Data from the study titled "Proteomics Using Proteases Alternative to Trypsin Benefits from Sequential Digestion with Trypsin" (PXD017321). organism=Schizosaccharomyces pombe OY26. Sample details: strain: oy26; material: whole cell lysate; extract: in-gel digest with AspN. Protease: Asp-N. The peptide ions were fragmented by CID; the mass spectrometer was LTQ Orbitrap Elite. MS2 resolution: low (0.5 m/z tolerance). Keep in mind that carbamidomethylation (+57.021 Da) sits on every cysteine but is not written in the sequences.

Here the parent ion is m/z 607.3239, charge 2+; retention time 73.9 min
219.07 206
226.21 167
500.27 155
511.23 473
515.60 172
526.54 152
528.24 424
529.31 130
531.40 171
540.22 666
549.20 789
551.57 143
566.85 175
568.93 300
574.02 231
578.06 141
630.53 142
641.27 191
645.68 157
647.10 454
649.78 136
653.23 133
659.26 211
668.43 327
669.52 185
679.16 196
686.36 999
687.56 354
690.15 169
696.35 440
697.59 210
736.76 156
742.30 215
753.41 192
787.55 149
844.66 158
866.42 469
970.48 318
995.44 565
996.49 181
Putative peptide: DKIGNPAGLETV
Assignment confidence: secure
Modified residues: none
Elemental formula: C52H88N14O19
Calculated monoisotopic mass: 1212.6350 Da
Error: -1.5 ppm
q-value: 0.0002
Protein: Replication factor A protein 1 (ssb1, Q92372)
Observed mass: 1212.633 Da
Identified fragments:
219.07 206 y(2)
226.21 167 b(2)-H2O
500.27 155 a(5) or y(5)-H2O
511.23 473 b(5)-NH3
515.60 172 none
526.54 152 none
528.24 424 b(5)
529.31 130 b(5) isotope
531.40 171 none
540.22 666 none
549.20 789 none
551.57 143 none
566.85 175 none
568.93 300 none
574.02 231 none
578.06 141 none
630.53 142 none
641.27 191 none
645.68 157 none
647.10 454 none
649.78 136 none
653.23 133 none
659.26 211 none
668.43 327 none
669.52 185 none
679.16 196 none
686.36 999 y(7)
687.56 354 none
690.15 169 none
696.35 440 b(7)
697.59 210 none
736.76 156 none
742.30 215 none
753.41 192 b(8)
787.55 149 none
844.66 158 none
866.42 469 b(9)
970.48 318 y(10)
995.44 565 b(10)
996.49 181 b(10) isotope